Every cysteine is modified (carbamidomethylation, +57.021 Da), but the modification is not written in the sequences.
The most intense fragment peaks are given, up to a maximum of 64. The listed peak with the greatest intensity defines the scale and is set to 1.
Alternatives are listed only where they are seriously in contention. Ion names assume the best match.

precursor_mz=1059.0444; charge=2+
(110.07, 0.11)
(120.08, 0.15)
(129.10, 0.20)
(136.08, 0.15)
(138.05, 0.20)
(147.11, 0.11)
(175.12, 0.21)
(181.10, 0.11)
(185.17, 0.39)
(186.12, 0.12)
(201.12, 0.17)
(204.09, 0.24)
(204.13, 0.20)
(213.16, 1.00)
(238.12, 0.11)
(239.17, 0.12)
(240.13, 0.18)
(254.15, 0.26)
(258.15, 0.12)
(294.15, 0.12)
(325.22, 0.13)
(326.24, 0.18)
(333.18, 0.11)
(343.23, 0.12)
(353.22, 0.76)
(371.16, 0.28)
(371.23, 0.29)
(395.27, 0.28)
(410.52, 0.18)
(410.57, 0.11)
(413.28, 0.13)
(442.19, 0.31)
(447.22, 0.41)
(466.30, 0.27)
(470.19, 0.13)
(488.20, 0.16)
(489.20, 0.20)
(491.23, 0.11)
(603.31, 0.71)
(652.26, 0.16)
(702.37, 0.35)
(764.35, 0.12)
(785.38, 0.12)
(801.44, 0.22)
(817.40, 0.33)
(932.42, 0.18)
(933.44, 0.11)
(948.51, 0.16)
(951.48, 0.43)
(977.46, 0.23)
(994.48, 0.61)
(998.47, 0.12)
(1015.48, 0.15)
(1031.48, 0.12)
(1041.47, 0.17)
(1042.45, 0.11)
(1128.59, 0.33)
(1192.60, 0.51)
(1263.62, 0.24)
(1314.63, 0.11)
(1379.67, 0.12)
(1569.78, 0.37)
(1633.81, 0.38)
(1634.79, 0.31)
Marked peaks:
m/z 120.08: immonium F
m/z 129.10: y1-H2O
m/z 147.11: y1
m/z 185.17: a2
m/z 186.12: y2-H2O
m/z 201.12: internal IS
m/z 204.13: y2
m/z 213.16: b2
m/z 326.24: b3
m/z 333.18: y3
m/z 371.16: internal PSAD
m/z 395.27: b4-H2O
m/z 413.28: b4
m/z 442.19: internal PSADA
m/z 447.22: y4
m/z 466.30: b5-H2O
m/z 603.31: y6
m/z 702.37: y7
m/z 801.44: y8
m/z 817.40: y16++
m/z 948.51: y9
m/z 1192.60: y11
m/z 1263.62: y12
m/z 1633.81: y16
Rank 1: VIISAPSADAPM[Oxidation]FVVGVNEGK (90%)
Modifications: oxidation on M12 | Theoretical neutral mass: 2116.0874 Da | Mass error: -6.2 ppm | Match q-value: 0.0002 | Protein match: Glyceraldehyde-3-phosphate dehydrogenase (DPMN_123012, A0A9D4GTI0) | Observed mass: 2116.074 Da | Order not shown by the fragments: V1-I2, P6-D9, P11-M12, G16-V17

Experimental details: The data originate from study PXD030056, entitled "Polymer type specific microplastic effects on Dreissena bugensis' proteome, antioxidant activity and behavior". The sample under study is from Dreissena rostriformis bugensis. The sample: material: digestive gland. The peptides come from proteins digested with trypsin. The measurements were made on Q Exactive HF-X.